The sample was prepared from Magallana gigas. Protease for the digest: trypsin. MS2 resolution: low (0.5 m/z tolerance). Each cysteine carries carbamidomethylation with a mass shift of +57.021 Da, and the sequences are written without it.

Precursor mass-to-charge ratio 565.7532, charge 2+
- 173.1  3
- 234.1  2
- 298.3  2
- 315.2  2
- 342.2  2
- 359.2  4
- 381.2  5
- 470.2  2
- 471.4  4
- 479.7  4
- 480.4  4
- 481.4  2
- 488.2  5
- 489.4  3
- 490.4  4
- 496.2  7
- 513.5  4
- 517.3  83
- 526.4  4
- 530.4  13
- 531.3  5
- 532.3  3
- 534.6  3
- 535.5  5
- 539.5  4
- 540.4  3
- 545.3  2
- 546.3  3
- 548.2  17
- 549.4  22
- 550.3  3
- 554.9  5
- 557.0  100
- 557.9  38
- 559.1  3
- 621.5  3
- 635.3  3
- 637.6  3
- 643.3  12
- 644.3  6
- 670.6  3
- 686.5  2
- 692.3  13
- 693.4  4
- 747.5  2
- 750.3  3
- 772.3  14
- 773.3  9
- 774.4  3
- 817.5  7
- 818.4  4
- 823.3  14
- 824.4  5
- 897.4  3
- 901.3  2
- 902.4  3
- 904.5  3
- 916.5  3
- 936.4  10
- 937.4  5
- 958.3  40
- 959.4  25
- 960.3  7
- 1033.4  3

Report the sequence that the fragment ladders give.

The precursor has m/z 565.7532 and charge 2+, which gives a neutral mass of 1129.492 Da.

y ladder, starting at 19.018 for water plus a proton, read from the C-terminus:
y2 234.1: +215.1 = tentatively K/Q + S, or N + T, order unknown
y3 381.2: +147.1 = F
y4 496.2: +115.0 = D
y5 643.3: +147.1 = F
y6 772.3: +129.0 = E
y7 901.3: +129.0 = E
y8 958.3: +57.0 = G
Taking the last y ion from MH+ leaves 172.2 = tentatively A + T, or D + G, order unknown

b-ion ladder, read starting at the N-terminus, from a single proton (1.007):
b2 173.1: +172.1 = tentatively A + T, or D + G, order unknown
b? 359.2: +186.1 = tentatively W, or A + D, or E + G, or S + V, order unknown
b? 488.2: +129.0 = E
b? 635.3: +147.1 = F
b? 750.3: +115.0 = D
b? 897.4: +147.1 = F
Going from the last b ion to the whole peptide (MH+ minus water): 215.1 = tentatively K/Q + S, or N + T, order unknown

These steps get as far as <172.1>GEEFDF<215.1>, leaving the gaps open.

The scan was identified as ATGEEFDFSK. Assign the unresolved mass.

Gap 172.1 -> AT (172.085)
Gap 215.1 -> SK (215.127)
Total: 1129.493 Da calculated, 1129.492 Da from the precursor.

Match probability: 0.99
Assignments: 173.1 b2, 234.1 y2, 359.2 b4, 381.2 y3, 470.2 b5-H2O, 479.7 y8²⁺, 488.2 b5, 496.2 y4, 530.4 y9²⁺, 557.0 precursor-H2O²⁺, 635.3 b6, 643.3 y5, 644.3 y5 isotope, 750.3 b7, 772.3 y6, 897.4 b8, 901.3 y7, 958.3 y8, 959.4 y8 isotope